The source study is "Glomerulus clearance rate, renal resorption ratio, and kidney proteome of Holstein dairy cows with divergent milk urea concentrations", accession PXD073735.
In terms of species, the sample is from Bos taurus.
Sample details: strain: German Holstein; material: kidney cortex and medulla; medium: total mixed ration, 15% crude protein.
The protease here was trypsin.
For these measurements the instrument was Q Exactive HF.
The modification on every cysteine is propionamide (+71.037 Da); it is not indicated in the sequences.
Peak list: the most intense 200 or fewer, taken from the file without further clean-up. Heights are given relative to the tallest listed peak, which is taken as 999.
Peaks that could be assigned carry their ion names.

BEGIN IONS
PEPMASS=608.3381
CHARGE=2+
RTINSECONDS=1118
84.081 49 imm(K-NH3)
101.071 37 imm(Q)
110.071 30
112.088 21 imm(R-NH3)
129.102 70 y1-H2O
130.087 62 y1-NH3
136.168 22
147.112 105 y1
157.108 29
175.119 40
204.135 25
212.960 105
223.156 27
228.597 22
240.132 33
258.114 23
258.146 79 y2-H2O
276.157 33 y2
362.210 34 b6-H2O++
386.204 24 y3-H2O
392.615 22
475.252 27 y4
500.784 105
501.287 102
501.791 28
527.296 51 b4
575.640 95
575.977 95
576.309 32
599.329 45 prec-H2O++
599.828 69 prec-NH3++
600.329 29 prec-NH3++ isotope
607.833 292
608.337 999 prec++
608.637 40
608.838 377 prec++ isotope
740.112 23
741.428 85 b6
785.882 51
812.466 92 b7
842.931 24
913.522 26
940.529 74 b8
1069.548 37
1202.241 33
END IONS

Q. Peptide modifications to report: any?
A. No modification to report.

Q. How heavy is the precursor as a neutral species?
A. Neutral mass: 1214.662 Da; formula: (m/z − 1.00728) × 2.

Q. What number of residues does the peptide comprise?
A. Number of residues: 10.

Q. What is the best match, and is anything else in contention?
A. RQLETLAQEK
Confidence in the match: 0.99
Alternatives: none in contention